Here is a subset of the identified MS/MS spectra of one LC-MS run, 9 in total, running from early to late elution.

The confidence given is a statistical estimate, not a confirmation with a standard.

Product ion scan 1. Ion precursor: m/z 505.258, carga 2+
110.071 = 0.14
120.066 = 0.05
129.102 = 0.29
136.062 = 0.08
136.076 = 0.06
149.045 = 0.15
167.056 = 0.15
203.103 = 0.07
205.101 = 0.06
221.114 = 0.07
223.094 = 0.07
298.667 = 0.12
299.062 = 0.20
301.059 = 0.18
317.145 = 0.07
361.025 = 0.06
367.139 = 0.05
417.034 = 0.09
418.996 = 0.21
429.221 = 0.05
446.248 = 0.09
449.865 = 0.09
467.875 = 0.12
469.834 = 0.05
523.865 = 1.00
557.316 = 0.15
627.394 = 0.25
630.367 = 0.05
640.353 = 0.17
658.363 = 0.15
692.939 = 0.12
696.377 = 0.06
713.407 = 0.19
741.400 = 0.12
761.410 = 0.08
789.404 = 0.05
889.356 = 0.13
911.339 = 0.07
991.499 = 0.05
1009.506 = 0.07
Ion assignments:
120.07: y1 +T
221.11: y2 +T
429.22: b4
557.32: b5 +K
658.36: b6 +T
789.40: b7 +M
203.10: y2-H2O
640.35: b6-H2O
630.37: a6
761.41: a7
1009.51: p
Matches:
* SRNAKTMTT (prob. 90%)
Molecular formula: C39H72N14O15S | Cleavages seen: 5 of 8 | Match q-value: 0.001 | Protein match: Dr1-associated corepressor (DRAP1, Q14919) | Organism: Homo sapiens | Neutral mass: 1008.501 Da

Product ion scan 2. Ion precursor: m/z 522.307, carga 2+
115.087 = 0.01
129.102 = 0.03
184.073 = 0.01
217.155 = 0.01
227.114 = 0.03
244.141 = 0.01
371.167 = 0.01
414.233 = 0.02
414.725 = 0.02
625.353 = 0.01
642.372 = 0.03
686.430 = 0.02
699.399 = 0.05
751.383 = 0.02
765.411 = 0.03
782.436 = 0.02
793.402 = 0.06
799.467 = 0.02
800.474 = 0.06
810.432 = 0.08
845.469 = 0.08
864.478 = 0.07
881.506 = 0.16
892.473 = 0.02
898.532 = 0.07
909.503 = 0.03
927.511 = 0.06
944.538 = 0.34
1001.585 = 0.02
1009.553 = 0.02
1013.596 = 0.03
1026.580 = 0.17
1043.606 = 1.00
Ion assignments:
217.16: y2 +VV
686.43: y6
800.47: y7 +N
244.14: b2 +SR
699.40: b6
414.23: b7++ +Q
227.11: b2-NH3
625.35: b5-NH3
810.43: b7-NH3
909.50: b8-NH3
1043.61: p
Matches:
* SRNKRGQVV (prob. 90%)
Molecular formula: C42H78N18O13 | Cleavages seen: 4 of 8 | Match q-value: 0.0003 | Neutral mass: 1042.599 Da

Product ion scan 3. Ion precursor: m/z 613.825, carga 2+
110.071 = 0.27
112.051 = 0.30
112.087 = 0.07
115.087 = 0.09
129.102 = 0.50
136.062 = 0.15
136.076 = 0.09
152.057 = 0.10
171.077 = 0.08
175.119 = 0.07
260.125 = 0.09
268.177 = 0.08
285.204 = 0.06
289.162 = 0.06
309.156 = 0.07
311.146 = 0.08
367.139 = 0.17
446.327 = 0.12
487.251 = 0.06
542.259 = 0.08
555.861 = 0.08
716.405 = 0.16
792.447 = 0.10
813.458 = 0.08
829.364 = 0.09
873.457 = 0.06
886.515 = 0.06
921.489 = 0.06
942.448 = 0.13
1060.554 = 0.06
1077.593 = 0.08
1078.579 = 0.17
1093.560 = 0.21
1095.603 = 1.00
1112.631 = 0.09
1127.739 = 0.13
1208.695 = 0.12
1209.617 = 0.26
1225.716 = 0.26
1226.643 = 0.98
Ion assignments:
829.36: y6
942.45: y7 +L
285.20: b2 +KR
268.18: b4++ +LH
792.45: b6 +QE
921.49: b7 +E
1077.59: b8 +R
1226.64: p
110.07: imm(H)
112.09: imm(R-NH3)
Matches:
* KRLHQEERM (prob. 90%)
Molecular formula: C50H87N19O15S | Cleavages seen: 6 of 8 | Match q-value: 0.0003 | Protein match: Septin-10 (SEPTIN10, Q9P0V9) | Organism: Homo sapiens | Neutral mass: 1225.635 Da

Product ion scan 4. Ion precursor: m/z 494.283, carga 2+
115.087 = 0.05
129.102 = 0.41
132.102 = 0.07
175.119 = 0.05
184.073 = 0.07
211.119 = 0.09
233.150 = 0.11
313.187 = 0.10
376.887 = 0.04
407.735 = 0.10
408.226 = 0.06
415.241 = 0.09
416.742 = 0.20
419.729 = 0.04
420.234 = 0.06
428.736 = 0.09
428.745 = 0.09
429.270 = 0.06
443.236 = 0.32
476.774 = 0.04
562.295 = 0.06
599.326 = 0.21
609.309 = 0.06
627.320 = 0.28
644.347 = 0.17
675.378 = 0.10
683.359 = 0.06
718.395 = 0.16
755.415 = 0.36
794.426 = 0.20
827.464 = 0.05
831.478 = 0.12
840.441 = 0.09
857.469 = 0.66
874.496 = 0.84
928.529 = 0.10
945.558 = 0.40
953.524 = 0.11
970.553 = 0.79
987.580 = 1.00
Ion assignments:
132.10: y1 +L
233.15: y2 +T
443.24: b4
627.32: b6 +PS
755.42: b7 +K
428.74: b8++ +T
211.12: b2-NH3
609.31: b6-H2O
419.73: b8-H2O++
415.24: a4
599.33: a6
Matches:
* ARSQPSKTL (prob. 85%)
* RTANPSKTI (prob. 15%)
Molecular formula: C41H74N14O14 | Cleavages seen: 4 of 8 | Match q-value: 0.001 | Protein match: Nucleolin (NCL, P19338) | Organism: Homo sapiens | Neutral mass: 986.551 Da

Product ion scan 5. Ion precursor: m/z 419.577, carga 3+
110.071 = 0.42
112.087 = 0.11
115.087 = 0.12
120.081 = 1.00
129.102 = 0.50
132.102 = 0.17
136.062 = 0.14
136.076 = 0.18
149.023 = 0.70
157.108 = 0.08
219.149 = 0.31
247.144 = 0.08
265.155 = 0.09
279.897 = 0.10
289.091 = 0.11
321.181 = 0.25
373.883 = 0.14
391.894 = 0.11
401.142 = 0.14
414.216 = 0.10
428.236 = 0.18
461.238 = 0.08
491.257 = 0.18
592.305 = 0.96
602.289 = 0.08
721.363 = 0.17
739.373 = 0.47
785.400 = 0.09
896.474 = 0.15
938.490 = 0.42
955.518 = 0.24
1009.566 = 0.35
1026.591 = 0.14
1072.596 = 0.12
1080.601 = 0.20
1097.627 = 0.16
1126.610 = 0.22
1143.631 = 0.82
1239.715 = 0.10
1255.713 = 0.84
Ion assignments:
132.10: y1 +L
157.11: b2++ +RR
428.24: b3 +D
414.22: b6++ +ENR
955.52: b7 +K
938.49: b7-NH3
112.09: imm(R-NH3)
Matches:
* RRDENRKVAL (prob. 90%)
Molecular formula: C51H93N21O16 | Cleavages seen: 5 of 9 | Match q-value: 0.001 | Protein match: Modulator of apoptosis 1 (MOAP1, Q96BY2) | Organism: Homo sapiens | Neutral mass: 1255.709 Da

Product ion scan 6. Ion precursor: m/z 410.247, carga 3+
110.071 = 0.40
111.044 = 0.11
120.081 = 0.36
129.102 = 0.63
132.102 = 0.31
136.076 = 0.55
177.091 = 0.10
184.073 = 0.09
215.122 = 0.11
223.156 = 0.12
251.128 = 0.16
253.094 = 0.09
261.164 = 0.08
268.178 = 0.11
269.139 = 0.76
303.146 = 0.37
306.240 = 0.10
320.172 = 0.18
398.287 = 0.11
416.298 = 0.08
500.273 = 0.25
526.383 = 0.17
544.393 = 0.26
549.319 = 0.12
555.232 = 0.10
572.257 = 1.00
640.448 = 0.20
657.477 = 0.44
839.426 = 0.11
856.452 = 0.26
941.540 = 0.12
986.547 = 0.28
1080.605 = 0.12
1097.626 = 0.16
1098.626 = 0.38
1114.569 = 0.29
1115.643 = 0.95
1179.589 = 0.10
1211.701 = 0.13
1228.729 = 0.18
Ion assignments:
132.10: y1 +L
657.48: y5
320.17: b2 +YR
572.26: b4 +HD
856.45: b6 +KR
1097.63: b8 +IK
549.32: b8++
640.45: y5-NH3
303.15: b2-NH3
555.23: b4-NH3
839.43: b6-NH3
1080.61: b8-NH3
1228.73: p
253.09: internal HD
398.29: internal KRI
526.38: internal KRIK
110.07: imm(H)
136.08: imm(Y)
Matches:
* YRHDKRIKL (prob. 99%)
Molecular formula: C55H93N19O13 | Cleavages seen: 4 of 8 | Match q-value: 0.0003 | Protein match: Ras-related protein Rab-3D (RAB3D, O95716) | Organism: Homo sapiens | Neutral mass: 1227.719 Da

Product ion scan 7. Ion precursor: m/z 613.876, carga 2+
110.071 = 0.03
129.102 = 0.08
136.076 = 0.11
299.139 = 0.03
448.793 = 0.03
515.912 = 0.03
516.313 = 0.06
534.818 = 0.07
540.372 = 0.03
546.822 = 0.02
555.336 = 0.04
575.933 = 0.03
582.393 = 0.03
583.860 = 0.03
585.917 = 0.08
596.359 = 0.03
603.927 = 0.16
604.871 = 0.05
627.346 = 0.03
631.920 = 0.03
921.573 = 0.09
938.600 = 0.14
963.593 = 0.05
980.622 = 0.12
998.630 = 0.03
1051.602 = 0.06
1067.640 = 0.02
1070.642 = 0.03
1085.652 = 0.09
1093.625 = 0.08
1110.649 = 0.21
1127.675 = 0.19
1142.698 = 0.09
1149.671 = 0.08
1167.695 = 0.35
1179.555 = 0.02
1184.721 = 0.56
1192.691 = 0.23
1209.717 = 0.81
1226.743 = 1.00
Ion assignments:
516.31: y4
1070.64: y8
582.39: b4
980.62: b7 +EIR
555.34: b8++ +E
627.35: y5-H2O
963.59: b7-NH3
546.82: b8-NH3++
604.87: p-H2O++
1226.74: p
Matches:
* RRIREIREV (prob. 90%)
Molecular formula: C51H95N21O14 | Cleavages seen: 5 of 8 | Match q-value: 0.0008 | Protein match: SPRY domain-containing protein 3 (SPRYD3, Q8NCJ5) | Organism: Homo sapiens | Neutral mass: 1225.737 Da

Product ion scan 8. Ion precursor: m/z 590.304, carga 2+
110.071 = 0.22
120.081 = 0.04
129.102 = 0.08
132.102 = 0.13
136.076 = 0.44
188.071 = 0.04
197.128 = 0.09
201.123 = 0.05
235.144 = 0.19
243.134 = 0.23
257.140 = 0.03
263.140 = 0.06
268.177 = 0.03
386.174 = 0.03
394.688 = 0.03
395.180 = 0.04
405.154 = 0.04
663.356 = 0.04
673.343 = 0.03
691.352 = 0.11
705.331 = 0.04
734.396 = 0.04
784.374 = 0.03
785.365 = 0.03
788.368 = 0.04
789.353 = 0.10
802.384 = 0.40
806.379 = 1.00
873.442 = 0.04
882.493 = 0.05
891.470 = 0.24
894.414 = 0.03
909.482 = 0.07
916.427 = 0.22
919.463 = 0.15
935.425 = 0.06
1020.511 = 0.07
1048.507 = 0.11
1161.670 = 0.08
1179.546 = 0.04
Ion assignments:
132.10: y1 +L
691.35: b5
806.38: b6 +D
919.46: b7 +L
1048.51: b8 +E
243.13: y2-H2O
268.18: b2-NH3
673.34: b5-H2O
788.37: b6-H2O
789.35: b6-NH3
394.69: b6-H2O++
395.18: b6-NH3++
663.36: a5
891.47: a7
1020.51: a8
136.08: imm(Y)
Matches:
* KRYNEDLEL (prob. 99%)
Molecular formula: C51H82N14O18 | Cleavages seen: 4 of 8 | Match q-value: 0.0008 | Protein match: Proteasome subunit alpha type-2 (PSMA2, P25787) | Organism: Homo sapiens | Neutral mass: 1178.593 Da

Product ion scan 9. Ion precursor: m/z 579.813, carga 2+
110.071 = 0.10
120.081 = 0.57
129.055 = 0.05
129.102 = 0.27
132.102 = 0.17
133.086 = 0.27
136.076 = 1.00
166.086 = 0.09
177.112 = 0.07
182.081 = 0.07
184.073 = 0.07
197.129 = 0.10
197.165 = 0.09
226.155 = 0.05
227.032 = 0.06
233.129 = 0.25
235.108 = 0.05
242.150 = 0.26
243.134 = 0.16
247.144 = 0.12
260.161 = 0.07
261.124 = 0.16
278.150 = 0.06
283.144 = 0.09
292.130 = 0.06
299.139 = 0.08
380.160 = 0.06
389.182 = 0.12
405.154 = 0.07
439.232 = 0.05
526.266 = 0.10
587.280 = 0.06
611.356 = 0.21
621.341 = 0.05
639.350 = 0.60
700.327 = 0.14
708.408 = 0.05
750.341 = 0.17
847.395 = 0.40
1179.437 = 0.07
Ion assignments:
132.10: y1 +L
260.16: y2 +Q
526.27: b4
639.35: b5 +L
242.15: y2-H2O
243.13: y2-NH3
621.34: b5-H2O
611.36: a5
233.13: internal PY-CO
235.11: internal SF
261.12: internal PY
292.13: internal YQ
389.18: internal PYQ
120.08: imm(F)
136.08: imm(Y)
Matches:
* KYSFLPYQL (prob. 99%)
Molecular formula: C58H83N11O14 | Cleavages seen: 4 of 8 | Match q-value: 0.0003 | Protein match: Bifunctional apoptosis regulator (BFAR, Q9NZS9) | Organism: Homo sapiens | Neutral mass: 1157.611 Da

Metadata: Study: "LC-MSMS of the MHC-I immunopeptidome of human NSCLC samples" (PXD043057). The sample derives from Homo sapiens. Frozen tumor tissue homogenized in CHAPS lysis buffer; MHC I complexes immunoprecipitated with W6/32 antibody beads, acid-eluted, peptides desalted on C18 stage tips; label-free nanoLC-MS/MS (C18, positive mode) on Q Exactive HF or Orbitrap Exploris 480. The sample: material: lung tumor tissue; clinical group: non-small cell lung carcinoma; extract: MHC class I immunoprecipitation (W6/32), eluted peptides. Enzyme: none (no digestion step).